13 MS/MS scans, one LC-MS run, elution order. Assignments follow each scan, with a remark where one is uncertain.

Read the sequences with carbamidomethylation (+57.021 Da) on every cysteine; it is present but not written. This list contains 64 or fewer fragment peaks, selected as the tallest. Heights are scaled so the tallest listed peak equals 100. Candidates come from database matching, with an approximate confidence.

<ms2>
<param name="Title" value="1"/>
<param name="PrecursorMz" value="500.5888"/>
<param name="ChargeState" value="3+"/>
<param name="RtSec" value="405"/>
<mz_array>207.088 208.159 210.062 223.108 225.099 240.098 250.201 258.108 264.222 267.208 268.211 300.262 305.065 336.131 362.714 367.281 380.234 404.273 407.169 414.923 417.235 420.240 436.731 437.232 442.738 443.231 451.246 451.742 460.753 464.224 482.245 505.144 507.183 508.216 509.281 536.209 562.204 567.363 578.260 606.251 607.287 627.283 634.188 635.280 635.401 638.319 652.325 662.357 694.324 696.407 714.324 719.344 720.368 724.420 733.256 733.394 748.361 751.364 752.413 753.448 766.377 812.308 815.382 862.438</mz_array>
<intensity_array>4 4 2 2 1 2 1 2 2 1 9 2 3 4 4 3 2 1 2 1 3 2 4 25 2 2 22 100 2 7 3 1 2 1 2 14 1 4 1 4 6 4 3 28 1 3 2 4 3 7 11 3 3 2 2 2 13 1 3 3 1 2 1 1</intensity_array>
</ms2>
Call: R[+6.0201]QLEEAEEEAQR[+6.0201]
Probability correct: 55%
Alternative assignments: none of these 45%
Assigned peaks:
b5	662.357
y5	638.319
b6	733.394
y4	509.281
y3	380.234
b3	404.273
b7	862.438

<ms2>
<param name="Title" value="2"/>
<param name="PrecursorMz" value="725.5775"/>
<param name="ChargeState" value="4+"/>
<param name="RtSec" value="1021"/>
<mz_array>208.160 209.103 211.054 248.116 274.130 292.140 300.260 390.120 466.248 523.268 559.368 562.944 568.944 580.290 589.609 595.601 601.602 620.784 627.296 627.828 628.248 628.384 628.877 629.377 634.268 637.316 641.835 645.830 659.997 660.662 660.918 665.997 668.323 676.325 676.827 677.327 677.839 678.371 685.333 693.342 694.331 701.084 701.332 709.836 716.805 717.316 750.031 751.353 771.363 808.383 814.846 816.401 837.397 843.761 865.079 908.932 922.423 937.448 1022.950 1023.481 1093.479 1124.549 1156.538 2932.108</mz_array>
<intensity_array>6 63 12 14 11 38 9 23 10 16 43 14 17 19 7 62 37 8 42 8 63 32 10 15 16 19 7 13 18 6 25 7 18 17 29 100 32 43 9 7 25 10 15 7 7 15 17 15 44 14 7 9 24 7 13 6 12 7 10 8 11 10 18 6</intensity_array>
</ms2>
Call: AHT[+79.9663]PTPGIYM[+15.9949]GR[+6.0201]PTHSGGGGGGGGGGGGGGGGR[+6.0201]
Probability correct: 90%
Intensity explained: 31%
Taxon: Homo sapiens
Assigned peaks:
b2	209.103
y28+++	771.363
b3-H3PO4	292.140
y10	694.331
y30+++	837.397
b3	390.120
y9	637.316
y8	580.290
y28++	1156.538
y7	523.268
parent-H3PO4++++ iso1	701.332
y11	751.353
y12	808.383
y14	922.423
y17	1093.479
y28-CH4SO++	1124.549
y25++	1022.950
y6	466.248
parent-H3PO4++++	701.084

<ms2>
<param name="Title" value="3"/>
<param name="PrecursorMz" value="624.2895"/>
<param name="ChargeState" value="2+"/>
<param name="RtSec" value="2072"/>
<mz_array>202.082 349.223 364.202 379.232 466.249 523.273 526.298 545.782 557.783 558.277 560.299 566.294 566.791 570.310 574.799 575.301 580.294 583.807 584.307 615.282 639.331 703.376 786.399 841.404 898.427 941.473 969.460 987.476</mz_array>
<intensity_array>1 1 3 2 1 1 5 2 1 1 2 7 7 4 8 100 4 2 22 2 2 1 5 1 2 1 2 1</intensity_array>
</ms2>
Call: SNR[+6.0201]FS[+79.9663]GGFGAR[+6.0201]
Probability correct: 99%
Intensity explained: 65%
Taxon: Homo sapiens
Assigned peaks:
parent-H3PO4++	575.301
y8-H3PO4	786.399
y6	570.310
b5-H3PO4	580.294
b3	364.202
y7-H3PO4	639.331
b9-H3PO4	898.427
b10-H3PO4	969.460
parent-H2O++	615.282
b2	202.082
b8-H3PO4	841.404

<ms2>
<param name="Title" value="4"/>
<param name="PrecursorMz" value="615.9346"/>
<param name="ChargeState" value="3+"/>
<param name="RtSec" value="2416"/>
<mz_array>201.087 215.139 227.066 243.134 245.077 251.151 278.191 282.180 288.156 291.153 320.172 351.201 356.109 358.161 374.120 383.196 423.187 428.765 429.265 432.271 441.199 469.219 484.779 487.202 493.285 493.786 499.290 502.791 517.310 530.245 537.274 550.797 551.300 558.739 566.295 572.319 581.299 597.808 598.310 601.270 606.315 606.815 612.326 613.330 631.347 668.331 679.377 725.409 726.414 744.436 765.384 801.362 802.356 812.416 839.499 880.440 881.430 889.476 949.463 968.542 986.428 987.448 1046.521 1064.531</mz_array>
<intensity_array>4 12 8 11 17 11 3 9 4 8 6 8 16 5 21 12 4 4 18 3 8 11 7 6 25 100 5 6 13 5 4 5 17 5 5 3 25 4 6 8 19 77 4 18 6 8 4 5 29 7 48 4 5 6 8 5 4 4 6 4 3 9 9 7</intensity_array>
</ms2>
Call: TSSK[+4.0251]ES[+79.9663]S[+79.9663]PIPSPTSDR[+6.0201]
Probability correct: 35%
Alternative assignments: TS[+79.9663]SK[+4.0251]ESS[+79.9663]PIPSPTSDR[+6.0201] 20%; TSS[+79.9663]K[+4.0251]ESS[+79.9663]PIPSPTSDR[+6.0201] 15%; T[+79.9663]SSK[+4.0251]ESS[+79.9663]PIPSPTSDR[+6.0201] 5%; none of these 25%
The peaks do not settle the modification site.
Assigned peaks, assuming the first:
y7	765.384
y5	581.299
y3	383.196
y6	668.331
y5++	291.153

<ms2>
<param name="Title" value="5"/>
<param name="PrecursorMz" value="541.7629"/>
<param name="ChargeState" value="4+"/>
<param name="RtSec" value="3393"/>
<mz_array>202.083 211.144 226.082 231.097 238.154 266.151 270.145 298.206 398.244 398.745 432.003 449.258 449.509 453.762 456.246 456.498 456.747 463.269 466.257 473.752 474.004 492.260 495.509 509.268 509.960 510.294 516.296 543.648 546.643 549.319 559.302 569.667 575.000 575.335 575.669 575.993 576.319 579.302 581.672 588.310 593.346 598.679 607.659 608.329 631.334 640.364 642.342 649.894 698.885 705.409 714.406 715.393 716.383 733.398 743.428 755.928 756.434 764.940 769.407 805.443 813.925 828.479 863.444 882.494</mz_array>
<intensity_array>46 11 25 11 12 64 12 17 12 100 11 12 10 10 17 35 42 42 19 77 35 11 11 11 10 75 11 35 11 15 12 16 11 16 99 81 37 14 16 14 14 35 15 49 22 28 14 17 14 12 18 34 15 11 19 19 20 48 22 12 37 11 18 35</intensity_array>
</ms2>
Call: SSS[+79.9663]PVTELASR[+6.0201]S[+79.9663]PIR[+6.0201]QDR[+6.0201]
Probability correct: 40%
Alternative assignments: SS[+79.9663]SPVTELASR[+6.0201]S[+79.9663]PIR[+6.0201]QDR[+6.0201] 15%; SSS[+79.9663]PVTELAS[+79.9663]R[+6.0201]SPIR[+6.0201]QDR[+6.0201] 15%; S[+79.9663]SSPVTELASR[+6.0201]S[+79.9663]PIR[+6.0201]QDR[+6.0201] 10%; none of these 20%
The peaks do not settle the modification site.
Assigned peaks, assuming the first:
y6++	398.745
y15+++	608.329
y13-H3PO4++	764.940
y15++++ iso1	456.747
y13++	813.925
y15++++	456.498
y11+++	466.257
y12-H3PO4++	714.406
y14++	863.444
y11-H3PO4++	649.894
y10++	642.342
y10-H3PO4++	593.346
y11++	698.885
y12+++	509.268

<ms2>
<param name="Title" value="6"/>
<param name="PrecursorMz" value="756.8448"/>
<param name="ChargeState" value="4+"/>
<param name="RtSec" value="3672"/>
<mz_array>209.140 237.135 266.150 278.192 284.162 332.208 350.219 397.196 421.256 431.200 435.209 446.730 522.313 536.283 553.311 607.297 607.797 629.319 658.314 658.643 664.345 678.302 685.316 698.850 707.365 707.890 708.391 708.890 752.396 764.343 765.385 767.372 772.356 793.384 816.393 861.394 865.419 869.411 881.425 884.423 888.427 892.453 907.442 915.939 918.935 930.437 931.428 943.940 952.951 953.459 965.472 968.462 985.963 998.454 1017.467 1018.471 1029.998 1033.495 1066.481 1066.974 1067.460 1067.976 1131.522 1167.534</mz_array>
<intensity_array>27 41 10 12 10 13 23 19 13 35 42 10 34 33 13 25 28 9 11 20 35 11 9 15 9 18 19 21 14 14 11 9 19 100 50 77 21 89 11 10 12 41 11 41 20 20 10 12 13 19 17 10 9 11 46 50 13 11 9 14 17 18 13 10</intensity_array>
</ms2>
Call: HVIADQEVM[+15.9949]ETNRVES[+79.9663]VEPSENEASK at M+1
Probability correct: 80%
Alternative assignments: HVIADQEVM[+15.9949]ET[+79.9663]NRVESVEPSENEASK at M+1 10%
The peaks do not settle the modification site.
Taxon: Homo sapiens
Assigned peaks, assuming the first:
b7	793.384
y8	861.394
b8	892.453
b2	237.135
y8++	431.200
b6	664.345
b5	536.283
a2	209.140
b3	350.219
b16-H3PO4++	918.935
b7++	397.196
y7	764.343
b3-H2O	332.208
y20-H3PO4++	1131.522
b4	421.256
y17-H3PO4++	943.940
a7	765.385
b8++	446.730
b17-H3PO4++	968.462
b15++	884.423

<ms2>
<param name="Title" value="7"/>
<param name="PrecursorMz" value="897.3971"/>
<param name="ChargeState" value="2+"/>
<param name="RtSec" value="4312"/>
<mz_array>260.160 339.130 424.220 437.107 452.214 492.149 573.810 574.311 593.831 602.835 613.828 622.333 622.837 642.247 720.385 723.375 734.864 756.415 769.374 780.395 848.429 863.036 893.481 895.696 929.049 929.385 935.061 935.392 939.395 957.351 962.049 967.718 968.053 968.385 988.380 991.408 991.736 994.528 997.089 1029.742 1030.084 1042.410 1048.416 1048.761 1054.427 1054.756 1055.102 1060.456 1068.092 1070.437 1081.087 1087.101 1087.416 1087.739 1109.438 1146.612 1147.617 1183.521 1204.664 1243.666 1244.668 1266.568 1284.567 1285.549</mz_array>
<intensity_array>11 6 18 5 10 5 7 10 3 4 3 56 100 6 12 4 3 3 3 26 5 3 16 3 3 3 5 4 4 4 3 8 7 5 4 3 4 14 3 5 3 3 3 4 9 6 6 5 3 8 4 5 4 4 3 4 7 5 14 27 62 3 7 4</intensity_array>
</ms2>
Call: ASS[+79.9663]PS[+79.9663]PLTIGTPESQR[+6.0201]
Probability correct: 85%
Alternative assignments: AS[+79.9663]SPS[+79.9663]PLTIGTPESQR[+6.0201] 5%
The peaks do not settle the modification site.
Intensity explained: 25%
Taxon: Homo sapiens
Assigned peaks, assuming the first:
y5	622.333
y7	780.395
y8	893.481
y9	994.528
y11	1204.664
b5-H3PO4	492.149
y11++	602.835
y6	723.375
y13++	734.864
y11-H2O++	593.831
y14-H3PO4++	769.374

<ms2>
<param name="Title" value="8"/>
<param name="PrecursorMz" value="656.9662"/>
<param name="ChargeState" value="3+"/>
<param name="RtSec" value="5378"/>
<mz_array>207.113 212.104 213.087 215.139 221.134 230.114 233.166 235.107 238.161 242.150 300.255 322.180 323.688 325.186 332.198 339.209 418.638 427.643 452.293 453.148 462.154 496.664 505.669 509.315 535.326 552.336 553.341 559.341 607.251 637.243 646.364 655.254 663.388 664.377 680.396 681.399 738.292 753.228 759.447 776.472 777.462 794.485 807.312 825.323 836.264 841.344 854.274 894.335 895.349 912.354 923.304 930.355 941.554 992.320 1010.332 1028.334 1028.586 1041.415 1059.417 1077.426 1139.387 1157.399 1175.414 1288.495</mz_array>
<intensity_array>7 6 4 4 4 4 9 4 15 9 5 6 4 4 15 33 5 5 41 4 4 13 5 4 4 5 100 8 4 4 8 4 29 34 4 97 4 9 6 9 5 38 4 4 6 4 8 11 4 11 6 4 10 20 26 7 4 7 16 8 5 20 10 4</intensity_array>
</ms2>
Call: MSS[+79.9663]HTETSSFLQTLTGR[+6.0201]
Probability correct: 40%
Alternative assignments: MS[+79.9663]SHTETSSFLQTLTGR[+6.0201] 40%; MSSHT[+79.9663]ETSSFLQTLTGR[+6.0201] 20%
The peaks do not settle the modification site.
Taxon: Homo sapiens
Assigned peaks, assuming the first:
y5	553.341
y6	681.399
y4	452.293
y7	794.485
y6-NH3	664.377
y3	339.209
y6-H2O	663.388
b9-H2O	1010.332
b10-H2O	1157.399
y6-H2O++	332.198
y2	238.161
y8	941.554
b10	1175.414
y7-H2O	776.472
LQ internal	242.150
b6	753.228
b7	854.274
b10-H3PO4	1077.426
b9	1028.334
SF-CO internal	207.113
y3-NH3	322.180
b7-H2O	836.264
QT-H2O internal	212.104
b8-H2O	923.304
b7++	427.643
b7-H2O++	418.638
y7-NH3	777.462
b9-H2O++	505.669
b11	1288.495
b9-H3PO4	930.355
y9	1028.586
QT internal	230.114
b8-H2O++	462.154
y2-NH3	221.134
SF internal	235.107
b4-H3PO4++	213.087
y5-H2O	535.326
b6-H3PO4	655.254
TL internal	215.139

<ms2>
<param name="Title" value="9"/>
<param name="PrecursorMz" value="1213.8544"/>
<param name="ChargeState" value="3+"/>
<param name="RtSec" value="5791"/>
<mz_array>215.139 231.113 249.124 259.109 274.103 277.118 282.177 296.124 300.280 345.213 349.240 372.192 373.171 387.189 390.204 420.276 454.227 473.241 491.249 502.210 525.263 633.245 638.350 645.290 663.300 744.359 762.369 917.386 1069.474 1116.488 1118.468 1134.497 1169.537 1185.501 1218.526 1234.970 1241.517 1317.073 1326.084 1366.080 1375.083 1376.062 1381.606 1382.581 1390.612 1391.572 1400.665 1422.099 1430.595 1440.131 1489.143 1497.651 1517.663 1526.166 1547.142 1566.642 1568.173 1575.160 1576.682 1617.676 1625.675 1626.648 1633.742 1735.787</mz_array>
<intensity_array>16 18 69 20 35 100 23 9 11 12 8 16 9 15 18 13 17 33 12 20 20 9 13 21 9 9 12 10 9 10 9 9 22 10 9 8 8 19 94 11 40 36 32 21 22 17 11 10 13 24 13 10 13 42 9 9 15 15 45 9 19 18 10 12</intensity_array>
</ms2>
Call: EFITGDVEPTDAESEWHS[+79.9663]ENEEEEK[+4.0251]LAGDMK[+4.0251]
Probability correct: 90%
Alternative assignments: EFITGDVEPTDAES[+79.9663]EWHSENEEEEK[+4.0251]LAGDMK[+4.0251] 10%
The peaks do not settle the modification site.
Intensity explained: 72%
Taxon: Homo sapiens
Assigned peaks, assuming the first:
b2	277.118
y23-H3PO4++	1326.084
a2	249.124
y28-H3PO4++	1576.682
y27-H3PO4++	1526.166
y23++	1375.083
TGD internal	274.103
b4-H2O	473.241
y25-H3PO4++	1440.131
y2	282.177
y24-H3PO4++	1390.612
y20-H3PO4++	1169.537
b6-H2O	645.290
y5	525.263
b2-H2O	259.109
y28++	1625.675
b3	390.204
y4	454.227
IT internal	215.139
b3-H2O	372.192
y27++	1575.160
ITGD internal	387.189
y6	638.350
y24-H2O++	1430.595
y25++	1489.143
b4	491.249
y15-H3PO4	1735.787
b7	762.369
y12	1400.665
y23-H2O++	1366.080
y15++	917.386
y26-H3PO4++	1497.651
y27-NH3++	1566.642
y18-H3PO4++	1069.474
TGDV internal	373.171
b7-H2O	744.359
b6	663.300
y20++	1218.526
y18++	1118.468

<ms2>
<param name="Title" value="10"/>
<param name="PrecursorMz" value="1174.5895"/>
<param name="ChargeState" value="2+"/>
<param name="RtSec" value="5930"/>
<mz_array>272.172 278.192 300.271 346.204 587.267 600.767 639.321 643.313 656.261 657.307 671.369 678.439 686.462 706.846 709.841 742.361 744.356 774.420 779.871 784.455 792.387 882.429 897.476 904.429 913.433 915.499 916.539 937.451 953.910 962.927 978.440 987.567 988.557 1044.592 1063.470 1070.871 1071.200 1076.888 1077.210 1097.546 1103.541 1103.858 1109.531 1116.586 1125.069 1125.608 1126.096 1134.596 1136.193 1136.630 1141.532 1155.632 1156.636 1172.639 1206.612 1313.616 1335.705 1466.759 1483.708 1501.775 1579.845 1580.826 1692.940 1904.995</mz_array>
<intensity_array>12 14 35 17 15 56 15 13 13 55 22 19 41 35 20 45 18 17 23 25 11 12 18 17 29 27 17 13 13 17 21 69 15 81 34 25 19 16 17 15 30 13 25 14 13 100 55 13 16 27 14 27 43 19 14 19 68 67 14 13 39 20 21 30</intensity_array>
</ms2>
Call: GSK[+4.0251]S[+79.9663]PDLLMYQGPPDTAEIIK[+4.0251]
Probability correct: 85%
Alternative assignments: GS[+79.9663]K[+4.0251]SPDLLMYQGPPDTAEIIK[+4.0251] 10%
The peaks do not settle the modification site.
Intensity explained: 40%
Taxon: Homo sapiens
Assigned peaks, assuming the first:
parent-H3PO4++	1125.608
y10	1044.592
y9	987.567
y12	1335.705
y13	1466.759
y14	1579.845
y17	1904.995
y11-NH3	1155.632
b9-H3PO4	915.499
b8-H3PO4	784.455
b7-H3PO4	671.369
y15	1692.940
y6	678.439
y11	1172.639
b4-H3PO4	346.204
b11-H3PO4	1206.612
b6	656.261
b18-H3PO4++	937.451
b8	882.429

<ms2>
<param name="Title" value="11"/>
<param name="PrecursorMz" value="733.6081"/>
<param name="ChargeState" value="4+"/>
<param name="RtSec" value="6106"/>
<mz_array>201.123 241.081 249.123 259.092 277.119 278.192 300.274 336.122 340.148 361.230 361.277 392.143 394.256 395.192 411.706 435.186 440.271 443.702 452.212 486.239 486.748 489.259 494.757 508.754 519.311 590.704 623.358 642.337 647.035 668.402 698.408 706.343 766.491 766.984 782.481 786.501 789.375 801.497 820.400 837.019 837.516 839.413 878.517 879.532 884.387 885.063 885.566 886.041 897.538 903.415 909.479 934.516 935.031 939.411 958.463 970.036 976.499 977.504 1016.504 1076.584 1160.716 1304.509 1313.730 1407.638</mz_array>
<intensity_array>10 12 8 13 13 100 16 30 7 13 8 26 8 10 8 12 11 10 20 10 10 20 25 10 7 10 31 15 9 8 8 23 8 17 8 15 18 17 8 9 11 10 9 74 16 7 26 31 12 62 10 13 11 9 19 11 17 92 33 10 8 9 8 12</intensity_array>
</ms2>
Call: K[+4.0251]PPEADM[+15.9949]NIFEDIGDYVPSTTK[+4.0251]T[+79.9663]PR[+6.0201]
Probability correct: 95%
Intensity explained: 57%
Taxon: Homo sapiens
Assigned peaks:
y2	278.192
y8	977.504
y8-H3PO4	879.532
b8	903.415
b9	1016.504
FED internal	392.143
y12++	706.343
y8++	489.259
b8++	452.212
y16++	958.463
b7	789.375
b6	642.337
y3-H3PO4	361.230
FE internal	277.119
b12	1407.638
GDYV internal	435.186
y8-H3PO4++	440.271
b8-NH3++	443.702
y9	1076.584
b7++	395.192
y16-H3PO4++	909.479
b9++	508.754
y7-H3PO4	782.481
y14++	820.400
FE-CO internal	249.123
PSTTK[+4.0251] internal	519.311

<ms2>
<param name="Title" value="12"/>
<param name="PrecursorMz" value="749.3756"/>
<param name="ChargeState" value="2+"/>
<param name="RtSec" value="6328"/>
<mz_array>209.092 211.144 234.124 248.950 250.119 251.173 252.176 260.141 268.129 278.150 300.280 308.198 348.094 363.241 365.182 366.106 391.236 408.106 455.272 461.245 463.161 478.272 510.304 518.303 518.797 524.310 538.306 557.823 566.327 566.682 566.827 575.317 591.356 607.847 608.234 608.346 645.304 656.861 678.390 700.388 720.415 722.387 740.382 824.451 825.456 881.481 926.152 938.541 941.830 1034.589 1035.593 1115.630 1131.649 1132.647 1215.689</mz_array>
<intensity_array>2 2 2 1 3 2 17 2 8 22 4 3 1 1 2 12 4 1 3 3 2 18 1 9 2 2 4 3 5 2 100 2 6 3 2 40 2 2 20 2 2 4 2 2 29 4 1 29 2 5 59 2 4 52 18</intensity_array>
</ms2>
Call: SPT[+79.9663]PPLFSLPEAR[+6.0201]
Probability correct: 90%
Alternative assignments: S[+79.9663]PTPPLFSLPEAR[+6.0201] 5%
The peaks do not settle the modification site.
Intensity explained: 83%
Taxon: Homo sapiens
Assigned peaks, assuming the first:
y10++	566.827
y9	1035.593
y10	1132.647
y11-H3PO4++	608.346
y8	938.541
y7	825.456
y6	678.390
y4	478.272
y11-H3PO4	1215.689
y2	252.176
b3	366.106
y9++	518.303
b3-H3PO4	268.129
y5	591.356
b7-H3PO4	722.387
PPL internal	308.198
y4-NH3	461.245
y10-H2O++	557.823
parent-H3PO4++	700.388
PL internal	211.144
y10-NH3	1115.630
b4-H3PO4	365.182
b4	463.161
b6-H3PO4	575.317
b3-H2O	348.094

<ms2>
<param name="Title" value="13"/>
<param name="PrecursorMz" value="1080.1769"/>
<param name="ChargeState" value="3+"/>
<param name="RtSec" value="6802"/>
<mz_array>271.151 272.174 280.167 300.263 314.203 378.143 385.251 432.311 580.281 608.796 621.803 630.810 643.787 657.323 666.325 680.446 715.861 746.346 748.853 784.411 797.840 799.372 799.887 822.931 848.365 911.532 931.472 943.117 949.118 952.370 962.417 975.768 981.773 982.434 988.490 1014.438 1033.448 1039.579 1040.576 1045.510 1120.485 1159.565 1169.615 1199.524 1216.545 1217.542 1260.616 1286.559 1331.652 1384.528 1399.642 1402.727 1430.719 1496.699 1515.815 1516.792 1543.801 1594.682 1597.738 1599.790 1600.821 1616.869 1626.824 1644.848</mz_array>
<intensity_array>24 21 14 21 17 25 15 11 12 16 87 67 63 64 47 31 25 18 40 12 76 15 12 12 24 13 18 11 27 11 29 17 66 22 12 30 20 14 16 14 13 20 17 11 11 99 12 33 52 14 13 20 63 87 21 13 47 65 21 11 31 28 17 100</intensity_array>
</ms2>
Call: R[+6.0201]PEFFTFGGNTAVLTPLS[+79.9663]PSASENCSAYK[+4.0251]
Probability correct: 99%
Intensity explained: 74%
Taxon: Homo sapiens
Assigned peaks:
b15	1644.848
y11	1217.542
y14-H3PO4	1496.699
b11-H2O++	621.803
y14++	797.840
b11++	630.810
y14	1594.682
b12-H2O++	657.323
y12-H3PO4++	643.787
b13	1430.719
b12	1331.652
b14	1543.801
b12++	666.325
y14-H3PO4++	748.853
y12-H3PO4	1286.559
y8	962.417
PLS[+79.9663] internal	378.143
b13++	715.861
y15++	848.365
y15-H3PO4	1597.738
a14	1515.815
b10	1159.565
a13	1402.727
y9	1033.448
b7	931.472
y6	746.346
b15-H2O	1626.824
y2	314.203
y15-H3PO4++	799.372
b9	1045.510
y12	1384.528
y10	1120.485
y13-H3PO4	1399.642
b6	784.411
b15++	822.931
b8	988.490
b10++	580.281
b11	1260.616
y11-H2O	1199.524

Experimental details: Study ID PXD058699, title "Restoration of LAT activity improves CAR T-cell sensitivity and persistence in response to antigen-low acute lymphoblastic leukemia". In terms of species, the sample is from Homo sapiens. Sample details: strain: Jurkat (CD22BBz CAR clone) co-incubated with NALM6; material: cells; time: 15 min co-incubation; extract: phosphopeptides (TiO2 and Fe-NTA enrichment); fraction: high pH fraction 5. Proteins were digested with trypsin. Instrument = Q Exactive HF-X; fragmentation = HCD.